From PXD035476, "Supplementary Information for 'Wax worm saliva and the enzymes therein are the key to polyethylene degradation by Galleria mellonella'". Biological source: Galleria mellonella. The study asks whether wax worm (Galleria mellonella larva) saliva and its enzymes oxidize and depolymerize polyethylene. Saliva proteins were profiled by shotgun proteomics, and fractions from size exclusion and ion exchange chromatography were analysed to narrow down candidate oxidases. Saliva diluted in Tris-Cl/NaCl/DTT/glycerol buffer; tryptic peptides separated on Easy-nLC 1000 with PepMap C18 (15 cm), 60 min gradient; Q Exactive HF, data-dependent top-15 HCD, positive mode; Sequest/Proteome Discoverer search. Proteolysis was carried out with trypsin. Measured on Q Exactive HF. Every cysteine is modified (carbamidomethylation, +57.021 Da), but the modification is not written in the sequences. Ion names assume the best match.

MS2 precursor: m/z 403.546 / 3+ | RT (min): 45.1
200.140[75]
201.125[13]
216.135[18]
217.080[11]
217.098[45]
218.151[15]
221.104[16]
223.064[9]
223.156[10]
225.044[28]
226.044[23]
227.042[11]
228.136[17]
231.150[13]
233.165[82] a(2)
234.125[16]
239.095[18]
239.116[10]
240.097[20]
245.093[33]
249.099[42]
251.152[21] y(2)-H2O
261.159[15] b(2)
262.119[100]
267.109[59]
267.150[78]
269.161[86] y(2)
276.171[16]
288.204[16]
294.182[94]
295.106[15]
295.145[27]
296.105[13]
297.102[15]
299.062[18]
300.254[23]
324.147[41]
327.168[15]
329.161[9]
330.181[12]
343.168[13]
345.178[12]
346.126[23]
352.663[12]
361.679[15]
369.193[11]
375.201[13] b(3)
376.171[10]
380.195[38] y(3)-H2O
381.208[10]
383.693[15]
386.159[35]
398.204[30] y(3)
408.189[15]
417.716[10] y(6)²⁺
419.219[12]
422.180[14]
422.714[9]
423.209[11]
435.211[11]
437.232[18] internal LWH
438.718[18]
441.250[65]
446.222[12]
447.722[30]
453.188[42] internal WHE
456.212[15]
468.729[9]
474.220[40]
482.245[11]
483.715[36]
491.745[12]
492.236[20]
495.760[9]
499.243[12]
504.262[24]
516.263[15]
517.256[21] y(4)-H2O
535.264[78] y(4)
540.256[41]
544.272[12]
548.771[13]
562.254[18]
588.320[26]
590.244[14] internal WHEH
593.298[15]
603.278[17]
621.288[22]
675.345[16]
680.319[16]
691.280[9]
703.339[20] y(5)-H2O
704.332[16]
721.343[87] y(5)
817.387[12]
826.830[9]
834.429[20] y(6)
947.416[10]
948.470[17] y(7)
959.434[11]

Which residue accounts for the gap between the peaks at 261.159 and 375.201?
The interval measures 114.042 and matches asparagine (N), residue mass 114.043.

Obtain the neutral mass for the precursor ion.
Multiplying (m/z − 1.00728) by 3 gives a neutral mass of 1207.616 Da.

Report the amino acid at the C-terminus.
L/I (leucine or isoleucine).

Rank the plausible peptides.
LFNLWHEHL
Confidence: 99%

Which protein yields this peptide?
Acidic juvenile hormone-suppressible protein 1 (LOC113516266, A0ABM3N002), residues 436 to 444; number of other genes with the same peptide: 1.